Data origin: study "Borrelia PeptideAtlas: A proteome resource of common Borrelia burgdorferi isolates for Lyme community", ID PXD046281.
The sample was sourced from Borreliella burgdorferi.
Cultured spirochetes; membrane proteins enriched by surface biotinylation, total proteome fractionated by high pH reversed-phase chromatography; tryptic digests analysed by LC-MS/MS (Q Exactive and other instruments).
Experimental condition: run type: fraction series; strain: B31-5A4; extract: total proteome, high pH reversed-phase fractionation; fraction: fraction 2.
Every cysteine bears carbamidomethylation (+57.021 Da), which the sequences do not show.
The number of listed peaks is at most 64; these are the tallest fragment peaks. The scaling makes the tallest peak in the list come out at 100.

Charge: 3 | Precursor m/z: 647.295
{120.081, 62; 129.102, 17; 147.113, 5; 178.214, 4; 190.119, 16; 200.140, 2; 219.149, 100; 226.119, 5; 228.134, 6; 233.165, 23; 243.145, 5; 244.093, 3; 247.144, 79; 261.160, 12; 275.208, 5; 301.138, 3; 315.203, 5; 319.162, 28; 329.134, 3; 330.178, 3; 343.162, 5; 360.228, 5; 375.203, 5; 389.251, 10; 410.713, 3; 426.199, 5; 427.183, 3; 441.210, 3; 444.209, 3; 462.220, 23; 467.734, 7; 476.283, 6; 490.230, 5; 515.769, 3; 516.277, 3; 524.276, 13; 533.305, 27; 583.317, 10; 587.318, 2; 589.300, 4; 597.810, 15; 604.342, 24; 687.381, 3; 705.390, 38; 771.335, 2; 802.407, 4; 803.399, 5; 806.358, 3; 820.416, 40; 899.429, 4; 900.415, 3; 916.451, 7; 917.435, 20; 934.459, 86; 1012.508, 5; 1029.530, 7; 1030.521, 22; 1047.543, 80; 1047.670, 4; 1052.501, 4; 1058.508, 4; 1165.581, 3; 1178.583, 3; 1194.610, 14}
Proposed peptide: no confident match
Observed mass: 1938.863 Da